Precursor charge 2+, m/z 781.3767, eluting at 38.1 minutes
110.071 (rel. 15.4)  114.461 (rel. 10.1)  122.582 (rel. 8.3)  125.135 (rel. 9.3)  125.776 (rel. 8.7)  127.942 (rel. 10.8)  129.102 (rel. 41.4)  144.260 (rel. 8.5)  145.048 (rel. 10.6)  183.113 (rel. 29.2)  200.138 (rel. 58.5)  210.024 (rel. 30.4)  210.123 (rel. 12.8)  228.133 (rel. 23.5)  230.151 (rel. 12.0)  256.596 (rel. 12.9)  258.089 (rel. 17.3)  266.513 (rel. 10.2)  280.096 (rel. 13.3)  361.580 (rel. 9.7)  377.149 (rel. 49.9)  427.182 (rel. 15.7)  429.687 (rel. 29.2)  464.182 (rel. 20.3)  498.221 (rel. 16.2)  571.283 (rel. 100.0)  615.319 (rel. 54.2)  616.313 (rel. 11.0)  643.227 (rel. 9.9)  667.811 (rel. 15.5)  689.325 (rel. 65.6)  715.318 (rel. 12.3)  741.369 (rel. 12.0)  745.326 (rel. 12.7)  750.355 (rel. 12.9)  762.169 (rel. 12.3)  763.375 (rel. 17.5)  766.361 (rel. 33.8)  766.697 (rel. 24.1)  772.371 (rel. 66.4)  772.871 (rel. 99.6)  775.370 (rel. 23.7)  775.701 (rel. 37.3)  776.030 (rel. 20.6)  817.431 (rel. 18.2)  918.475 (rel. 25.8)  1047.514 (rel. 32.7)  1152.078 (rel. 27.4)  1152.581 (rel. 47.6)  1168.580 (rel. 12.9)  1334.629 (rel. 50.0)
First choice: QVTDAETKPKSPC[+57.0215]T
Match confidence: near certain
Elemental formula: C64H108N18O25S
Monoisotopic mass: 1560.7454 Da
Source protein: Mitotic checkpoint protein BUB3 (BUB3, O43684)
Position in protein: 315-328
Order not fixed by the main ion series: Q1-V2, T3-A5, P9-K10, C13-T14
Assignments: a2 (200.138), b2-H2O (210.123), b2 (228.133), int TK (230.151), int PC[+57.0215] (258.089), y2 (280.096), y3 (377.149), b4-NH3 (427.182), y4 (464.182), b5-NH3 (498.221), y12 2+ (667.811), y6 (689.325), b7 (745.326), p-H2O 2+ (772.371), p-NH3 2+ (772.871), y7 (817.431), y8 (918.475), y9 (1047.514), b11-NH3 (1168.580), y12 (1334.629)

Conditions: Species in the dataset: Homo sapiens and Mus musculus. Cleaved with trypsin. Measured on Q Exactive.